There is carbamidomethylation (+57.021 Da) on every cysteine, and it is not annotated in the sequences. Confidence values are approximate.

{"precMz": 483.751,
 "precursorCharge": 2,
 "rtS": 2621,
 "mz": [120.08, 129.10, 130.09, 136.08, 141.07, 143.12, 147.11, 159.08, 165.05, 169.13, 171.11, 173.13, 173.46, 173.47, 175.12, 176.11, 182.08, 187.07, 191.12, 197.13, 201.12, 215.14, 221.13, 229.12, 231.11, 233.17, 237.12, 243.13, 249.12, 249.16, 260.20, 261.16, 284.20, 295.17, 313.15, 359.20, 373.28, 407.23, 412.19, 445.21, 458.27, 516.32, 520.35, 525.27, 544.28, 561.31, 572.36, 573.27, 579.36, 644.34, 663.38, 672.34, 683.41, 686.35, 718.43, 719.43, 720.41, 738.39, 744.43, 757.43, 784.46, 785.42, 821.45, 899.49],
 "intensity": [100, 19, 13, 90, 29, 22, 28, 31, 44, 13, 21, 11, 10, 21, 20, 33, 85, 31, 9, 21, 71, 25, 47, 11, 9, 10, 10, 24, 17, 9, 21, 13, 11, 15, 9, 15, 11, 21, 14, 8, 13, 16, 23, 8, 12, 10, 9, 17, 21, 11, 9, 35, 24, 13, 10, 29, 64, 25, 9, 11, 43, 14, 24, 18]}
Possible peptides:
- VPPSYQLY 95%
Mods: none
Precursor neutral mass: 965.487 Da
Order taken from the database: V1-P2, P3-Y5
Peak identities:
m/z 136.08: Imm-Y
m/z 169.13: a2
m/z 182.08: y1
m/z 197.13: b2
m/z 295.17: y2
m/z 544.28: b5
m/z 644.34: a6
m/z 672.34: b6
m/z 757.43: a7
m/z 785.42: b7

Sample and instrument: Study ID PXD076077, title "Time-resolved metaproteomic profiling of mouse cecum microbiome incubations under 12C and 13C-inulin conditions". Proteins were cut into peptides with trypsin. Data were collected with HCD fragmentation on Orbitrap Fusion.